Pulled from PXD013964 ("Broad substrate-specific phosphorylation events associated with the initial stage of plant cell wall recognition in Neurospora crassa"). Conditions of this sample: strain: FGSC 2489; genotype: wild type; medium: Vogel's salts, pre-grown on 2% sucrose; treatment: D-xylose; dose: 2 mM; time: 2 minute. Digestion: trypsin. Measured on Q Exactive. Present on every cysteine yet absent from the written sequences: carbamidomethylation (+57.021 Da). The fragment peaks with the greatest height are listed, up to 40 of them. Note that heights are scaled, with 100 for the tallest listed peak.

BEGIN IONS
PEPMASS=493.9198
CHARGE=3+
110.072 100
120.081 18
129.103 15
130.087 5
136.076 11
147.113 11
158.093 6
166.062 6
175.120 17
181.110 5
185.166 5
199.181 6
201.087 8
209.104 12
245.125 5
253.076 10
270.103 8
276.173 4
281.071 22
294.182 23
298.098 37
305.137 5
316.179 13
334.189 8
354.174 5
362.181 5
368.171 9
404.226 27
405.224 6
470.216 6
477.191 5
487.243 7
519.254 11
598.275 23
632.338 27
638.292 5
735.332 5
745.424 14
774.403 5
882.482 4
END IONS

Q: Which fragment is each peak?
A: 175.12 -> y1 +R; 404.23 -> y4 +AAS; 519.25 -> y5 +D; 632.34 -> y6 +L; 745.42 -> y7 +I; 882.48 -> y8 +H; 209.10 -> b2 +HA; 470.22 -> b4 +NF; 598.28 -> b5 +Q; 735.33 -> b6 +H; 368.17 -> b6++; 158.09 -> y1-NH3; 245.13 -> y2-NH3; 305.14 -> b3-H2O; 181.11 -> a2; 110.07 -> H immonium; 120.08 -> F immonium

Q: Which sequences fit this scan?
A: HANFQHILDAASR 99%

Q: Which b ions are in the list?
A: b2, b4, b5 and b6.